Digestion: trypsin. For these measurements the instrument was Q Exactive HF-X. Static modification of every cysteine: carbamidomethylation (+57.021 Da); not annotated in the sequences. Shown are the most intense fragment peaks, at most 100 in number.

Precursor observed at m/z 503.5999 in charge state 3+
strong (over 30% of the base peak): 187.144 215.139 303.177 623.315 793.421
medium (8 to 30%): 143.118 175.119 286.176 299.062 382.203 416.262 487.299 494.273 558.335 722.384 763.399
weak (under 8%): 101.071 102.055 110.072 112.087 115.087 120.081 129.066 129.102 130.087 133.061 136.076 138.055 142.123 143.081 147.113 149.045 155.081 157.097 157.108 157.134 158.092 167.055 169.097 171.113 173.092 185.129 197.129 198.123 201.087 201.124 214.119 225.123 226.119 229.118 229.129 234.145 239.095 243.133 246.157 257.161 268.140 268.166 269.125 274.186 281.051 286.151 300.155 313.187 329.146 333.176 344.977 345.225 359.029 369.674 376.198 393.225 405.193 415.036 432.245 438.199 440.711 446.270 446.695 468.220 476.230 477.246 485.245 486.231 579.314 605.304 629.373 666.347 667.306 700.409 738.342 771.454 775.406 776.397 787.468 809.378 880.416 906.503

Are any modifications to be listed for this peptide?
The answer is no.

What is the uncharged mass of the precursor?
(m/z − 1.00728) × 3 = 1507.778 Da.

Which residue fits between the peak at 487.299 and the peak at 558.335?
The match is alanine (A): gap 71.036, residue mass 71.037.

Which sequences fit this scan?
APQPDSAAAAAAAAAVR
Certainty: secure

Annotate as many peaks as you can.
175.119 = y1, 274.186 = y2, 345.225 = y3, 416.262 = y4, 487.299 = y5, 558.335 = y6, 629.373 = y7, 700.409 = y8, 771.454 = y9, 169.097 = b2, 667.306 = b7, 738.342 = b8, 809.378 = b9, 880.416 = b10, 157.108 = y1-H2O, 158.092 = y1-NH3, 257.161 = y2-NH3, 376.198 = b4-H2O, 101.071 = Q immonium, 112.087 = R-NH3 immonium
Probably mixed in: TLAVETFAR/2 at m/z 504.28, with 215.139 = b2, 246.157 = y2, 286.176 = b3, 393.225 = y3, 494.273 = y4, 623.315 = y5, 722.384 = y6, 793.421 = y7, 906.503 = y8